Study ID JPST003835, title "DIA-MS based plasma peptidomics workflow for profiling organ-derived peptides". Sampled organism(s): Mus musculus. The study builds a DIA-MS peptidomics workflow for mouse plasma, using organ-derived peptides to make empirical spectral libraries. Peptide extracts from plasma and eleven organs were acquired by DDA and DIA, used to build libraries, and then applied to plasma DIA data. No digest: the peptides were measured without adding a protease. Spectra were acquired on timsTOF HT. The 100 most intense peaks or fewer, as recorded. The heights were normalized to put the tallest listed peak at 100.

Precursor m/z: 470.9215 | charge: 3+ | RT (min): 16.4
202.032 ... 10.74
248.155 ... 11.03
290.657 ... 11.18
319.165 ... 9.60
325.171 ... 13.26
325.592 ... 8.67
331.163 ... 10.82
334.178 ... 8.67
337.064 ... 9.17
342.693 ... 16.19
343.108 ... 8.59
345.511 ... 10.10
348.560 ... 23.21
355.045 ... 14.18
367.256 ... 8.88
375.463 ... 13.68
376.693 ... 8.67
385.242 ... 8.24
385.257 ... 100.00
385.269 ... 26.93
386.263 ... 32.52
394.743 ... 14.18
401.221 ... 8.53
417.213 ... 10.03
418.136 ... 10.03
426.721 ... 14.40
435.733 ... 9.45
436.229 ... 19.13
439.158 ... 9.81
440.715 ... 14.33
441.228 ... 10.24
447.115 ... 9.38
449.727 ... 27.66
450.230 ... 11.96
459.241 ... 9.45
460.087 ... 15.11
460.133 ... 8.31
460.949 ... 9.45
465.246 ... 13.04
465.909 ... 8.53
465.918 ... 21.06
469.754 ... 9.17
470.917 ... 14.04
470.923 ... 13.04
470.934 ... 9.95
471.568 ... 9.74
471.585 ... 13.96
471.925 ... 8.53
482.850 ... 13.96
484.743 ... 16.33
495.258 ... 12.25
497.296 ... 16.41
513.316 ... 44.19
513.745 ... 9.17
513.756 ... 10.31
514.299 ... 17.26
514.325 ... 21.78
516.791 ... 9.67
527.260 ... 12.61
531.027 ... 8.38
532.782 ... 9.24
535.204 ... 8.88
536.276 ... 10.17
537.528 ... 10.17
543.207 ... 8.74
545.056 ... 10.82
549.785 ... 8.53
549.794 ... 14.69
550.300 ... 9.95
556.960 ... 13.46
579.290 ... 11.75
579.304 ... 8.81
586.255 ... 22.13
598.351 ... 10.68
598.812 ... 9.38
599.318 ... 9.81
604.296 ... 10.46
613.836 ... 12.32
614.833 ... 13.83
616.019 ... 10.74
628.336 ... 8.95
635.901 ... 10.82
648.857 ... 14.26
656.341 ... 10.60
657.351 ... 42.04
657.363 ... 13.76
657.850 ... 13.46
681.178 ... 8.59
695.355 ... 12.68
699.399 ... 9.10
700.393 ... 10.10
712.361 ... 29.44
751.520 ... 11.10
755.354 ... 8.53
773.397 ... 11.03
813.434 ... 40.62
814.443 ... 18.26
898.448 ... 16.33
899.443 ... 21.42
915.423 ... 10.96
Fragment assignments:
y(3)+: 385.26
y(4)+: 513.32
y(5)+: 699.40
y(7)+: 813.43
y(10)++: 549.79
y(11)++: 613.84
y(12)++: 657.35
b(8)+: 712.36
b(9)+: 898.45
b(9)++: 449.73
b(10)++: 513.76
b(6)-H2O++: 290.66
b(7)-H2O++: 319.17
b(9)-H2O++: 440.72
p-NH3+++: 465.25
p+++: 470.92
y(3)+ isotope: 386.26
b(9)++ isotope: 450.23
y(12)++ isotope: 657.85
y(7)+ isotope: 814.44
Matches:
  PSKPSTGGWQPLR (confidence 99%)
Modifications: none
Formula: C63H99N19O18
Mass error: +0.8 ppm
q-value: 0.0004
Species: Mus musculus
Observed mass: 1409.743 Da
Order taken from the database: P4-T6, P11-R13